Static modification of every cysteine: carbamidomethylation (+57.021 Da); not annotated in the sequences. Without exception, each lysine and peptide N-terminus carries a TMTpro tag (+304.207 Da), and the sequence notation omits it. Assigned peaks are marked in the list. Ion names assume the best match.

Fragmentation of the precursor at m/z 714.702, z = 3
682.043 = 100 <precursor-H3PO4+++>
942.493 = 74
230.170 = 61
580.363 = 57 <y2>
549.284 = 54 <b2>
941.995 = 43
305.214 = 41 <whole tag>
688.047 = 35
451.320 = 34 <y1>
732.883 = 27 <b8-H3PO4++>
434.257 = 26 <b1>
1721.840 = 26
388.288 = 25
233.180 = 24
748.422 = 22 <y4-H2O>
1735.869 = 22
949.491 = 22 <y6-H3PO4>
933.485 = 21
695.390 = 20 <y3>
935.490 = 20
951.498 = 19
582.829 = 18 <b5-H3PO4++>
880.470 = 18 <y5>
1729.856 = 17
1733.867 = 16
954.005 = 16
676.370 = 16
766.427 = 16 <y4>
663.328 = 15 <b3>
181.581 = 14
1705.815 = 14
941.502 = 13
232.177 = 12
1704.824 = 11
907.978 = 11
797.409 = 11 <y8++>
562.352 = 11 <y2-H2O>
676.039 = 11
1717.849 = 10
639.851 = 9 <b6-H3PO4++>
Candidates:
* EDNKS[+79.9663]NADEK	99%
Mods: phosphorylation on S5
Chemical formula: C68[13C]21H148N17[15N]6O34P
Calculated mass: 2141.0823 Da
Intensity explained: 48%
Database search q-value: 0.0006
Precursor neutral mass: 2141.084 Da
Residues whose order the peaks leave open: K4-S5

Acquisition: Sample origin: Plasmodium falciparum 3D7. Proteins were subjected to digestion with trypsin. Recorded with HCD fragmentation (instrument: Orbitrap Eclipse).